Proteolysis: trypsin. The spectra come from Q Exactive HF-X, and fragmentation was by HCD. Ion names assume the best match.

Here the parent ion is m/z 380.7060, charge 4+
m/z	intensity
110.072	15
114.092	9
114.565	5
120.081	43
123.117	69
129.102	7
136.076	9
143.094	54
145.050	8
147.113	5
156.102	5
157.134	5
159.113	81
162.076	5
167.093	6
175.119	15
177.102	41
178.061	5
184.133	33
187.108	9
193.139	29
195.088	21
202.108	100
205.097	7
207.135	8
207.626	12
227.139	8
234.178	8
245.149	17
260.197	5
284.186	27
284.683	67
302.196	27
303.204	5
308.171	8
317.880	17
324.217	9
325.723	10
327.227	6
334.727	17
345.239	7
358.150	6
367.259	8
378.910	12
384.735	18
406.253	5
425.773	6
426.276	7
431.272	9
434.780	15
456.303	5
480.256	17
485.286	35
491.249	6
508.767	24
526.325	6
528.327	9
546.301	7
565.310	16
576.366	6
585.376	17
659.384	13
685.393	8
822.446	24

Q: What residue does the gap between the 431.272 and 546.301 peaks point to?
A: gap=115.029; residue=aspartate (D); residue mass=115.027

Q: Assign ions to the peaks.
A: y1 (175.119), y3 (431.272), y4 (546.301), y5 (659.384), y6 (822.446), y7²⁺ (480.256), y8²⁺ (508.767), y9²⁺ (565.310), b2 (187.108), y3-NH3²⁺ (207.626), a2 (159.113), int IGH (308.171), int GHY (358.150), imm(H) (110.072), imm(F) (120.081), imm(Y) (136.076)

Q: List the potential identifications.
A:
1. SVGFIGHYLDQKR, 99%

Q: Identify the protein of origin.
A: ATP-citrate synthase (Esi_0175_0014, D7FN48), residues 1067 to 1079.